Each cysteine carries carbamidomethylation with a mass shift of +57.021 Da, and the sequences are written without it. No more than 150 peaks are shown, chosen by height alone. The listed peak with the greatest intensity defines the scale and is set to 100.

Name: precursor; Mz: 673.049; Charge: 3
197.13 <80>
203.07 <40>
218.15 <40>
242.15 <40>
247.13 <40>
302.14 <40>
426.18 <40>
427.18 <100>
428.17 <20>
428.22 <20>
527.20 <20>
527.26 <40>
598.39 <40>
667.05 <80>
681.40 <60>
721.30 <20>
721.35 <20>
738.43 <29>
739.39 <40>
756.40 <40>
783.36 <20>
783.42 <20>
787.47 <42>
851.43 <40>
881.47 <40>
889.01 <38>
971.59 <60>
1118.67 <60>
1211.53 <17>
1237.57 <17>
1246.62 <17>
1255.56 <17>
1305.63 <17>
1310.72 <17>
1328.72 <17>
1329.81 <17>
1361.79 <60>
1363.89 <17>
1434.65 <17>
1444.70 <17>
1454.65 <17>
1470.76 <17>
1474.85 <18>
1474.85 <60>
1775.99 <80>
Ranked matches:
1. QISDVLSGVFNLVDKLAAK (90%)
Formula: C91H153N23O28 | Bonds covered: 7 of 18 | Measured neutral mass: 2016.125 Da | Stretches of unproven order: Q1-I2, S3-D4, S7-V9, N11-A17, A18-K19
What each peak is:
- 218.15: y_2
- 971.59: y_9
- 1118.67: y_10
- 1361.79: y_13
- 681.40: y_13^2
- 1474.85: y_14
- 787.47: y_15^2
- 1775.99: y_17
- 242.15: b_2
- 427.18: b_4-NH3
- 881.47: b_9-H2O
- 1470.76: b_14-NH3
- 667.05: precursor-H2O^3
- 203.07: internal SD

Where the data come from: Experimental condition: organism: Schwanniomyces etchellsii; strain: CECT 11406; material: yeast cells. Proteolytic enzyme: trypsin. What were the spectra measured on? TripleTOF 6600+.